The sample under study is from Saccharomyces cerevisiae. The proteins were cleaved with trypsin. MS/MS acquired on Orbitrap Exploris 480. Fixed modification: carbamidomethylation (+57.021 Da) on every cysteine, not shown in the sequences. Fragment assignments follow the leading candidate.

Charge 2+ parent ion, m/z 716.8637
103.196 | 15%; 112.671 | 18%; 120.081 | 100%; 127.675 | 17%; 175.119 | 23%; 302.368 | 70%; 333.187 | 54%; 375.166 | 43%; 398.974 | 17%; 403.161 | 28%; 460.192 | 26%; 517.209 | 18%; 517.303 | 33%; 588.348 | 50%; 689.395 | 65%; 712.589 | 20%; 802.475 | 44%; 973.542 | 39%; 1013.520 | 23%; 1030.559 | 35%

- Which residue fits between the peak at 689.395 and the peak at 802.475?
  A gap of 113.080 fits leucine or isoleucine (L/I), residue mass 113.084.

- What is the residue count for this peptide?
  15 amino acid residues.

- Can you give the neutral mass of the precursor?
  Neutral mass: 1431.713 Da; formula: (m/z − 1.00728) × 2.

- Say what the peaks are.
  [(120.081, "immonium F"), (175.119, "y1"), (333.187, "y3"), (375.166, "a4"), (403.161, "b4"), (517.209, "b6"), (517.303, "y5"), (588.348, "y6"), (689.395, "y7"), (802.475, "y8"), (973.542, "y10"), (1013.520, "y11-NH3"), (1030.559, "y11")]

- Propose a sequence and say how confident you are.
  {"(pyro)-QSGFGGNLTAALGTR": "99%"}